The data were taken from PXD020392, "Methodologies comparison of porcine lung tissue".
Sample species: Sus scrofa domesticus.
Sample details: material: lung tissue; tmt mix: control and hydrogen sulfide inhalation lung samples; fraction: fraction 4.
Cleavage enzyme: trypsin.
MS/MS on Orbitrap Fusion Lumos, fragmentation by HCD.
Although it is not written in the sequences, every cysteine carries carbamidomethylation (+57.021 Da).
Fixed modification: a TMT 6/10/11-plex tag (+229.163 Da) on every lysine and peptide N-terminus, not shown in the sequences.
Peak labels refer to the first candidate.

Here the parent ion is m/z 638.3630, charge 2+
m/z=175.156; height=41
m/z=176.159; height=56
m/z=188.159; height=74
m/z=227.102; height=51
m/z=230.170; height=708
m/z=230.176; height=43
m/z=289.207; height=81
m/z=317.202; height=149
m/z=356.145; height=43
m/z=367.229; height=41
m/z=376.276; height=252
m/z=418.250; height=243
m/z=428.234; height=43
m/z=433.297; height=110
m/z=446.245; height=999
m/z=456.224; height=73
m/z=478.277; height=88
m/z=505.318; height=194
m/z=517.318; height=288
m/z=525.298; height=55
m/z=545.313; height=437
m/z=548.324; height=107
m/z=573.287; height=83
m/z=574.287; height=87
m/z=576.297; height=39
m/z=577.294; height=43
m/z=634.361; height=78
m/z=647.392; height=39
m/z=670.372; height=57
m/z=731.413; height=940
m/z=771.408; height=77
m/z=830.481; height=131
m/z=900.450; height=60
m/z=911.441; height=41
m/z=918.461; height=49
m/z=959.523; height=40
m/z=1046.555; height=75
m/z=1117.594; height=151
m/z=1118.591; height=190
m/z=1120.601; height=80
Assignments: 376.276 y1 +K; 505.318 y2 +E; 634.361 y3 +E; 731.413 y4 +P; 830.481 y5 +V; 959.523 y6 +E; 317.202 b1 +S; 446.245 b2 +E; 545.313 b3 +V; 771.408 b5 +PE; 900.450 b6 +E; 428.234 b2-18; 289.207 a1; 418.250 a2; 517.318 a3; 227.102 internal PE; 356.145 internal PEE; 230.170 tag ion
Rank 1: SEVPEEK
Match probability: 99%
Formula: C50[13C]8H96N10[15N]2O19; Calculated monoisotopic mass: 1274.7124 Da; Error: -0.7 ppm; Matched intensity: 75%; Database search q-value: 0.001; Order not shown by the fragments: none